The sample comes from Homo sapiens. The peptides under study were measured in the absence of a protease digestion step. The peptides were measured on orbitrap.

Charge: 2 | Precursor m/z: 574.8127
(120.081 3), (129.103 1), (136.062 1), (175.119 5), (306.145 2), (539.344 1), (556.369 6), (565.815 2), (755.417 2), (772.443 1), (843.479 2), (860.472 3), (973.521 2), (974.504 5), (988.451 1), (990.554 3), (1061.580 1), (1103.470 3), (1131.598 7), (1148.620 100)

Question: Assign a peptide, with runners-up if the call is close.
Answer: {"SAFASEPRKR": "99%"}

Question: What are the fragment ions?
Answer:
120.081	imm(F)
175.119	y1
306.145	b3
539.344	y4-NH3
556.369	y4
565.815	prec-H2O++
755.417	y6-NH3
772.443	y6
843.479	y7
973.521	y8-NH3
974.504	b9
990.554	y8
1061.580	y9
1148.620	prec